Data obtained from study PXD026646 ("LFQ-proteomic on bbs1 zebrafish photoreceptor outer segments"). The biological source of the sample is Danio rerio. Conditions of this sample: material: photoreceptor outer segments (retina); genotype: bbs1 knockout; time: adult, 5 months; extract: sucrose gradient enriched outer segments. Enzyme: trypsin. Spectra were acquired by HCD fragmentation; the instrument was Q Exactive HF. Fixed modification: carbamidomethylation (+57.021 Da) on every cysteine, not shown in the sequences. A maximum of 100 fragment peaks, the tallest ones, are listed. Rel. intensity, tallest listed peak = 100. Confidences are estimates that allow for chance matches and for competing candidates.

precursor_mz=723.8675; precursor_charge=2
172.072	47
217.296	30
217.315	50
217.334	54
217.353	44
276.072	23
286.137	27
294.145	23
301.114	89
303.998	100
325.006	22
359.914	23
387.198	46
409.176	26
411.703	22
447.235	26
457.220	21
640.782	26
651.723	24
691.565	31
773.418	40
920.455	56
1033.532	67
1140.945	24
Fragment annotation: y3 (387.198) | y7 (773.418) | y8 (920.455) | y9 (1033.532) | b2 (172.072) | b3 (301.114)
Ranking:
1. NGEIIM[Oxidation]SVSLPDR (confidence 0.99)
PTMs: oxidation on M6
Chemical formula: C60H103N17O22S
Theoretical neutral mass: 1445.7184 Da
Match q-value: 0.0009
Species: Danio rerio
Neutral mass: 1445.720 Da